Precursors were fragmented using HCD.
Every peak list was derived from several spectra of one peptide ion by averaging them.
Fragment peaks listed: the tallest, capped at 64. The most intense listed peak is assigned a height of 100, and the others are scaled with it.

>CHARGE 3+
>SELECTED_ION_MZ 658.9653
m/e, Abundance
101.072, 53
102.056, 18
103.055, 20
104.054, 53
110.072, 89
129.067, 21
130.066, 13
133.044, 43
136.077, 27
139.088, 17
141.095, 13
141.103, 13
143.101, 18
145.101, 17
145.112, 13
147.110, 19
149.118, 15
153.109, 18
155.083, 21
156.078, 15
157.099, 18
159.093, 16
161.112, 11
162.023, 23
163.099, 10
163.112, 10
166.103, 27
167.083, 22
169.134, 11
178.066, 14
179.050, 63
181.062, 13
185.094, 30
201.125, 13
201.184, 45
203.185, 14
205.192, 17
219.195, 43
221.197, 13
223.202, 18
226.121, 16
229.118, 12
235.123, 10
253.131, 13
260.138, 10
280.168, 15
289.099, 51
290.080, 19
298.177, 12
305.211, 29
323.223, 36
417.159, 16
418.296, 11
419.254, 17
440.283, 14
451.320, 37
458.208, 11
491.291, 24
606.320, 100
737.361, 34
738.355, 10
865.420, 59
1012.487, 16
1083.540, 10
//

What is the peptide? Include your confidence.
[+304.2054]-WDMQFAPSIC[+57.0215]QQC[+57.0215] - 99%

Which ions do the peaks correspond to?
101.072 = Imm-Q | 104.054 = Imm-M | 133.044 = Imm-C(cam) | 159.093 = Imm-W | 179.050 = y1 | 280.168 = int(PSI-H2O) | 289.099 = y2-H2O | 290.080 = y2-NH3 | 298.177 = int(PSI) | 305.211 = intact tag | 417.159 = y3-H2O | 458.208 = int(PSIC[+57.0215]) | 491.291 = b1 | 606.320 = b2 | 737.361 = b3 | 738.355 = b3+i | 865.420 = b4 | 1012.487 = b5

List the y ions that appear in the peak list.
y1.

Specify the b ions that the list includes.
b1, b2, b3, b4 and b5.